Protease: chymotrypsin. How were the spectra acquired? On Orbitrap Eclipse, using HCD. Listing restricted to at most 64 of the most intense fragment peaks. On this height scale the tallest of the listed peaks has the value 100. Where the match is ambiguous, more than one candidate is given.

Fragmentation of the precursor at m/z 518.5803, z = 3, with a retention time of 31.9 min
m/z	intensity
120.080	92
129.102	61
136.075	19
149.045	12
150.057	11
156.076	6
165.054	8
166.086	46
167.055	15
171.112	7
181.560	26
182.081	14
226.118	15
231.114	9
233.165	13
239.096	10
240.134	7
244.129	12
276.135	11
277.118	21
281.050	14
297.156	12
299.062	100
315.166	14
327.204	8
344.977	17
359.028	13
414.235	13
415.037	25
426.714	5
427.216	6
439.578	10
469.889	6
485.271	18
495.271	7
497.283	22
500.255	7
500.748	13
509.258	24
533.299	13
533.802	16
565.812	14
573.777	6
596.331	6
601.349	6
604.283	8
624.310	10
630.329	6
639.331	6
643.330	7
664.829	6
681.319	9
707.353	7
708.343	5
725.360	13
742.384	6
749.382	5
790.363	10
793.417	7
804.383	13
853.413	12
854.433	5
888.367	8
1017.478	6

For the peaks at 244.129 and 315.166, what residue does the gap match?
Observed 71.037, residue mass 71.037, matched to alanine (A).

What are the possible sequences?
DKAVATGKMDENQF
Confidence: secure, 99%

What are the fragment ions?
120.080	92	Imm-F
129.102	61	unassigned
136.075	19	unassigned
149.045	12	unassigned
150.057	11	unassigned
156.076	6	unassigned
165.054	8	unassigned
166.086	46	y1
167.055	15	unassigned
171.112	7	unassigned
181.560	26	unassigned
182.081	14	unassigned
226.118	15	b2-H2O
231.114	9	unassigned
233.165	13	unassigned
239.096	10	unassigned
240.134	7	unassigned
244.129	12	b2
276.135	11	y2-H2O
277.118	21	y2-NH3
281.050	14	unassigned
297.156	12	b3-H2O
299.062	100	unassigned
315.166	14	b3
327.204	8	unassigned
344.977	17	unassigned
359.028	13	unassigned
414.235	13	b4
415.037	25	unassigned
426.714	5	unassigned
427.216	6	unassigned
439.578	10	unassigned
469.889	6	unassigned
485.271	18	b5
495.271	7	unassigned
497.283	22	unassigned
500.255	7	b10-H2O 2+
500.748	13	b10-NH3 2+
509.258	24	b10 2+
533.299	13	unassigned
533.802	16	unassigned
565.812	14	unassigned
573.777	6	b11 2+
596.331	6	unassigned
601.349	6	unassigned
604.283	8	unassigned
624.310	10	unassigned
630.329	6	unassigned
639.331	6	unassigned
643.330	7	unassigned
664.829	6	unassigned
681.319	9	unassigned
707.353	7	unassigned
708.343	5	unassigned
725.360	13	unassigned
742.384	6	unassigned
749.382	5	unassigned
790.363	10	unassigned
793.417	7	unassigned
804.383	13	unassigned
853.413	12	unassigned
854.433	5	unassigned
888.367	8	unassigned
1017.478	6	unassigned